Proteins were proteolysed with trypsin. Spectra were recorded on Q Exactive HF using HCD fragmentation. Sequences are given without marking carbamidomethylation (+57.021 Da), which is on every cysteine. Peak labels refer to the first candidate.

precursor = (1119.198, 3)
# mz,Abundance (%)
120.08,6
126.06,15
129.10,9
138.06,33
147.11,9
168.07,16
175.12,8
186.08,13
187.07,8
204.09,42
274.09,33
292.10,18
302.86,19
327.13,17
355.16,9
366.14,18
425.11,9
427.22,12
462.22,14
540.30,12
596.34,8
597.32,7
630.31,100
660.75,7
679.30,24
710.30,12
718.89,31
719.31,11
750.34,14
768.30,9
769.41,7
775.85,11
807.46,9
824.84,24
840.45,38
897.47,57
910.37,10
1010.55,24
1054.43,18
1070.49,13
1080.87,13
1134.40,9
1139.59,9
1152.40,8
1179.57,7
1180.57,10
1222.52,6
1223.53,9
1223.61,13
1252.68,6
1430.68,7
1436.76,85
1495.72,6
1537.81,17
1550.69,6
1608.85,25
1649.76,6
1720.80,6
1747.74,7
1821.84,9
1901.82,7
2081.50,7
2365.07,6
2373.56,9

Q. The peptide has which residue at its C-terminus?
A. Residue: lysine (K).

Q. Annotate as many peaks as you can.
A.
ion	m/z
y1 +K	147.11
y4 +GEE	462.22
y6 +PA	630.31
y8 +PI	840.45
y9 +G	897.47
y10 +L	1010.55
y11 +E	1139.59
y12 +L	1252.68
y14 +PS	1436.76
y14 2+	718.89
y15 +T	1537.81
y15 2+	769.41
y16 +A	1608.85
b2 +GE	187.07
b4 +AS[Phospho]	425.11
b12	1152.40
b18	1747.74
y1-H2O	129.10
b4-H3PO4	327.13
b8-H3PO4	679.30
b9-H3PO4	750.34
b10-H3PO4	910.37
b12-H3PO4	1054.43
b12-H2O	1134.40
b14-H3PO4	1222.52
b17-H3PO4	1550.69
b19-H3PO4	1720.80
b20-H3PO4	1821.84
b20-H2O	1901.82
int. PAGE	355.16
int. PSLE	427.22
int. PSLEL	540.30
int. PASQLV	596.34
int. PSLELG	597.32
b14-H3PO4 M+1	1223.53

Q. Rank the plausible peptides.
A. GEAS[Phospho]PPSAACGSPASQLVATPSLELGPIPAGEEK
P(correct): 98%
Next best: none found